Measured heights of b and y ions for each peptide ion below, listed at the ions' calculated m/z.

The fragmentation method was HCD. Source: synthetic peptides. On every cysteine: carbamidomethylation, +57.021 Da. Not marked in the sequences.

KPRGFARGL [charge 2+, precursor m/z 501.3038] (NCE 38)
132.102/30.4 = y(1)+
189.123/25.4 = y(2)+
388.730/30.2 = y(7)++
407.246/40.1 = b(7)++
435.756/29.2 = b(8)++
437.256/67.9 = y(8)++
620.352/100.0 = y(6)+
657.383/29.1 = b(6)+

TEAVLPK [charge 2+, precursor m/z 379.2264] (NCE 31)
147.113/9.4 = y(1)+
231.098/28.3 = b(2)+
244.166/100.0 = y(2)+
302.135/8.8 = b(3)+
357.250/21.0 = y(3)+
401.203/2.8 = b(4)+
456.318/5.7 = y(4)+
514.287/0.8 = b(5)+
527.355/39.6 = y(5)+
656.398/9.6 = y(6)+

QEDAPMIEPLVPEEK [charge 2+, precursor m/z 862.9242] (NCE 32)
147.113/2.5 = y(1)+
258.108/7.7 = b(2)+
276.155/13.9 = y(2)+
373.135/12.3 = b(3)+
405.198/2.8 = y(3)+
406.232/1.0 = y(7)++
444.173/8.2 = b(4)+
502.251/100.0 = y(4)+
541.225/1.3 = b(5)+
601.319/8.7 = y(5)+
641.342/5.0 = y(11)++
672.266/1.4 = b(6)+
714.403/1.2 = y(6)+
785.350/1.9 = b(7)+
811.456/33.8 = y(7)+
914.392/1.8 = b(8)+
940.499/10.4 = y(8)+
1053.583/6.9 = y(9)+
1184.623/3.3 = y(10)+
1223.598/1.3 = b(11)+
1281.676/19.8 = y(11)+
1352.713/2.1 = y(12)+
1467.740/1.9 = y(13)+

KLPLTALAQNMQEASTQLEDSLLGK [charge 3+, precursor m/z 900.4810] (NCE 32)
147.113/27.5 = y(1)+
204.134/100.0 = y(2)+
242.186/28.0 = b(2)+
317.218/61.7 = y(3)+
369.250/6.8 = b(7)++
404.768/6.2 = b(8)++
430.302/22.7 = y(4)+
452.323/13.1 = b(4)+
468.797/5.7 = b(9)++
517.334/51.1 = y(5)+
525.819/24.3 = b(10)++
553.371/12.6 = b(5)+
591.339/12.1 = b(11)++
624.408/21.1 = b(6)+
632.361/44.3 = y(6)+
655.368/5.4 = b(12)++
719.890/13.6 = b(13)++
737.492/43.8 = b(7)+
755.408/6.6 = b(14)++
761.404/71.8 = y(7)+
808.529/34.8 = b(8)+
874.488/68.1 = y(8)+
936.588/37.3 = b(9)+
970.019/4.3 = b(18)++
1002.547/33.6 = y(9)+
1050.631/46.8 = b(10)+
1103.594/50.4 = y(10)+
1181.671/27.7 = b(11)+
1190.626/70.1 = y(11)+
1261.663/51.7 = y(12)+
1309.730/11.1 = b(12)+
1390.706/33.1 = y(13)+
1438.772/8.7 = b(13)+
1509.809/8.2 = b(14)+
1518.765/11.6 = y(14)+
1649.805/4.2 = y(15)+

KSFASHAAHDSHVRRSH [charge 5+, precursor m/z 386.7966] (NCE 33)
156.077/100.0 = y(1)+
293.495/5.4 = y(7)+++
327.693/14.3 = y(5)++
329.669/8.3 = b(6)++
331.837/9.6 = y(8)+++
377.524/12.6 = y(9)+++
424.882/37.0 = y(11)+++
439.739/42.4 = y(7)++
470.568/32.9 = y(12)+++
497.252/40.5 = y(8)++
499.579/25.0 = y(13)+++
523.258/20.7 = y(14)+++
565.782/17.2 = y(9)++
601.291/21.5 = y(16)+++
601.300/21.5 = y(10)++
636.819/65.2 = y(11)++
705.348/4.8 = y(12)++

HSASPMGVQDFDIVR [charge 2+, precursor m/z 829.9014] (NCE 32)
175.119/24.2 = y(1)+
225.098/100.0 = b(2)+
274.187/6.9 = y(2)+
296.135/18.0 = b(3)+
383.167/39.6 = b(4)+
387.271/43.6 = y(3)+
502.298/5.1 = y(4)+
611.261/5.2 = b(6)+
638.821/11.4 = y(11)++
649.367/41.7 = y(5)+
668.282/2.5 = b(7)+
764.394/10.6 = y(6)+
767.350/6.4 = b(8)+
892.452/15.4 = y(7)+
991.521/6.9 = y(8)+
1010.436/6.9 = b(10)+
1048.542/25.5 = y(9)+
1179.583/11.9 = y(10)+
1272.531/5.7 = b(12)+
1276.635/84.2 = y(11)+
1363.667/34.5 = y(12)+
1434.705/44.5 = y(13)+
1521.737/33.3 = y(14)+

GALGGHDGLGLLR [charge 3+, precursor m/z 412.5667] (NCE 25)
129.066/11.4 = b(2)+
175.119/3.9 = y(1)+
242.150/4.7 = b(3)+
288.203/4.6 = y(2)+
299.171/7.5 = b(4)+
440.754/11.6 = y(8)++
458.309/12.5 = y(4)+
469.264/9.8 = y(9)++
497.775/100.0 = y(10)++
554.317/79.5 = y(11)++
571.393/2.1 = y(5)+
628.414/8.3 = y(6)+
665.300/2.2 = b(8)+
743.441/8.8 = y(7)+

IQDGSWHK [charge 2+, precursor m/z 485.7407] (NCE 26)
147.113/23.7 = y(1)+
242.150/33.6 = b(2)+
284.172/4.3 = y(2)+
357.177/6.2 = b(3)+
429.199/28.0 = y(7)++
614.305/13.2 = y(5)+
729.331/100.0 = y(6)+
824.369/10.1 = b(7)+
857.390/25.1 = y(7)+

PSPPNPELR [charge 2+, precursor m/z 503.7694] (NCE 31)
175.119/1.6 = y(1)+
185.092/7.0 = b(2)+
257.653/0.2 = y(4)++
282.145/0.2 = b(3)+
288.203/6.1 = y(2)+
314.674/0.6 = y(5)++
363.201/11.7 = y(6)++
411.727/100.0 = y(7)++
417.246/0.2 = y(3)+
455.243/1.1 = y(8)++
514.298/8.6 = y(4)+
628.341/4.3 = y(5)+
719.336/0.2 = b(7)+
725.394/27.8 = y(6)+
822.447/19.0 = y(7)+
909.479/6.8 = y(8)+

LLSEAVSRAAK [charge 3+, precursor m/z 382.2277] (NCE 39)
147.113/15.1 = y(1)+
218.150/8.2 = y(2)+
227.175/7.9 = b(2)+
289.187/9.4 = y(3)+
316.198/3.9 = y(6)++
351.716/4.7 = y(7)++
416.238/1.9 = y(8)++
445.288/7.6 = y(4)+
459.754/1.6 = y(9)++
516.296/4.4 = y(10)++
532.320/63.0 = y(5)+
631.389/53.3 = y(6)+
702.426/100.0 = y(7)+
831.468/16.7 = y(8)+
918.500/20.0 = y(9)+

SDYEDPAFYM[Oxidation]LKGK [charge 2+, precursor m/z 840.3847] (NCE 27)
147.113/3.7 = y(1)+
203.066/9.2 = b(2)+
204.134/15.7 = y(2)+
332.229/11.3 = y(3)+
366.130/26.1 = b(3)+
445.313/5.4 = y(4)+
495.172/17.1 = b(4)+
535.789/25.0 = y(9)++
592.349/6.5 = y(5)+
593.302/10.6 = y(10)++
610.199/26.5 = b(5)+
657.824/6.2 = y(11)++
739.355/30.2 = y(12)++
755.412/15.1 = y(6)+
778.289/5.1 = b(7)+
796.869/4.2 = y(13)++
902.480/9.0 = y(7)+
925.357/6.1 = b(8)+
973.518/6.2 = y(8)+
1070.570/100.0 = y(9)+
1088.421/2.6 = b(9)+
1185.597/29.4 = y(10)+
1314.640/10.5 = y(11)+
1477.703/3.1 = y(12)+

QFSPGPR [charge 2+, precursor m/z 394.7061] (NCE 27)
175.119/4.8 = y(1)+
213.627/71.0 = y(4)++
257.143/16.2 = y(5)++
272.172/7.8 = y(2)+
276.134/7.4 = b(2)+
329.193/32.7 = y(3)+
363.166/4.0 = b(3)+
426.246/100.0 = y(4)+
513.278/82.9 = y(5)+
614.293/0.3 = b(6)+
660.346/11.9 = y(6)+